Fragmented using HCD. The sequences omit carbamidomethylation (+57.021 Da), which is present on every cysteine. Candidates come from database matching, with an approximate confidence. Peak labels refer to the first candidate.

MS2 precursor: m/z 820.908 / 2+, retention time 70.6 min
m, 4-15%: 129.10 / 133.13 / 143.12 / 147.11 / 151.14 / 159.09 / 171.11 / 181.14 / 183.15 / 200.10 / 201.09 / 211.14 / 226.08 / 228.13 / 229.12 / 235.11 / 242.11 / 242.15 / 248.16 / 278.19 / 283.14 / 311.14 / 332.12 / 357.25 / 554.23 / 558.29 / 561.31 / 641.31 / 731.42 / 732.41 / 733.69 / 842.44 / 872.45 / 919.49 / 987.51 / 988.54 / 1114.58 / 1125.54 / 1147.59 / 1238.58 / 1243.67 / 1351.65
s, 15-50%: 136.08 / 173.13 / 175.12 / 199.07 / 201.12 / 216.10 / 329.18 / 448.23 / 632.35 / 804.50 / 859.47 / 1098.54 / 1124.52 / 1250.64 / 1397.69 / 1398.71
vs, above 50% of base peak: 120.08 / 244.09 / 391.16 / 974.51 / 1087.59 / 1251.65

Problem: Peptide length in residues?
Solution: It contains 13 residues.

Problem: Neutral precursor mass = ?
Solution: 1639.801 Da [(m/z − 1.00728) × 2].

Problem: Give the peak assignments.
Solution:
- y1, 175.12
- y3, 448.23
- y4, 561.31
- y5, 632.35
- y6, 731.42
- y7, 859.47
- y8, 974.51
- y9, 1087.59
- y10, 1250.64
- y11, 1397.69
- b2, 244.09
- b3, 391.16
- b4, 554.23
- y7-NH3, 842.44
- b2-H2O, 226.08
- a2, 216.10
- internal VA-CO, 143.12
- internal VA, 171.11
- internal LS-CO, 173.13
- internal LS, 201.12
- internal QV, 228.13
- internal LD, 229.12
- internal FY-CO, 283.14
- internal FY, 311.14
- imm(F), 120.08
- imm(Y), 136.08
- imm(W), 159.09
- y10 13C, 1251.65

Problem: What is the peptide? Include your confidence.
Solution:
1. NEFYLDQVALSWR, 0.99

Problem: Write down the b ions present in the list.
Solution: b2, b3 and b4.